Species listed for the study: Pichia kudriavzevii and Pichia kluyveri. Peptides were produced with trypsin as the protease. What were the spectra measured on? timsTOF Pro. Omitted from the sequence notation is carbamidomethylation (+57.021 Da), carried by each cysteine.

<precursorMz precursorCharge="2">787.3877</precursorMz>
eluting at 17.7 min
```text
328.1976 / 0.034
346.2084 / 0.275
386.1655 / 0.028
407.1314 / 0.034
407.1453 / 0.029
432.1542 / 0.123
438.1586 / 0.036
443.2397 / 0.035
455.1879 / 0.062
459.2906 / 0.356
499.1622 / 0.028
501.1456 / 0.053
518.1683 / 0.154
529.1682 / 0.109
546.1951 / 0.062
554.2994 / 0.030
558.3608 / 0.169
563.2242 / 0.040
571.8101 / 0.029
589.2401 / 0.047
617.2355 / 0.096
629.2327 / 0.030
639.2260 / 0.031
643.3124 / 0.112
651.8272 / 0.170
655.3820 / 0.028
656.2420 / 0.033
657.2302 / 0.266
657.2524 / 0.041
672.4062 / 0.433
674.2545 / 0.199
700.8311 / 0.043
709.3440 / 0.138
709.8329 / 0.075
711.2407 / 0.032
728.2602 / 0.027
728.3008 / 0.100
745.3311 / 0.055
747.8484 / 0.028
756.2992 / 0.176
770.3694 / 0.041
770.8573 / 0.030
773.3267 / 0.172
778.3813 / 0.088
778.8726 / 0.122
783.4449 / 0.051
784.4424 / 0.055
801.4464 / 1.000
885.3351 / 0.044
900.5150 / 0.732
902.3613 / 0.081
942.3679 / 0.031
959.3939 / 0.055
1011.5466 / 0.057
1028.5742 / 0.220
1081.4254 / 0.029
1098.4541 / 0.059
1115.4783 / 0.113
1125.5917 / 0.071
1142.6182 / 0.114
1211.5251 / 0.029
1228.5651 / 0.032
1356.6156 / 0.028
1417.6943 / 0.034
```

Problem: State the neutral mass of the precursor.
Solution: Applying (m/z − 1.00728) × 2 yields 1572.761 Da.

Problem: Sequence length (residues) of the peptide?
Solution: Residue count: 14.

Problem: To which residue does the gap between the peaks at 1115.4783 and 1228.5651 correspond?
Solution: The spacing comes out at 113.0868. That corresponds to leucine or isoleucine (L/I), residue mass 113.0841.

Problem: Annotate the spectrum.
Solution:
  328.1976 y3-18
  346.2084 y3
  432.1542 b4
  459.2906 y4
  518.1683 internal DCNQ
  529.1682 b5-17
  546.1951 b5
  558.3608 y5
  571.8101 y10(2+)
  643.3124 y11-17(2+)
  651.8272 y11(2+)
  655.3820 y6-17
  656.2420 b6-18
  657.2302 b6-17
  672.4062 y6
  674.2545 b6
  700.8311 y12-17(2+)
  709.3440 y12(2+)
  745.3311 a7
  756.2992 b7-17
  773.3267 b7
  778.3813 parent-18(2+)
  778.8726 parent-17(2+)
  783.4449 y7-18
  801.4464 y7
  885.3351 b8-17
  900.5150 y8
  902.3613 b8
  1011.5466 y9-17
  1028.5742 y9
  1098.4541 b10-17
  1115.4783 b10
  1125.5917 y10-17
  1142.6182 y10
  1211.5251 b11-17
  1228.5651 b11
  1356.6156 b12
  1417.6943 y12

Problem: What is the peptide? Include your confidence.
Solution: {"GVDCNQVENVLQAK": "99%"}

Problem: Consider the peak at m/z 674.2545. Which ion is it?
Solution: The m/z 674.2545 peak is b6, meaning the first 6 residues (GVDCNQ), charge 1+.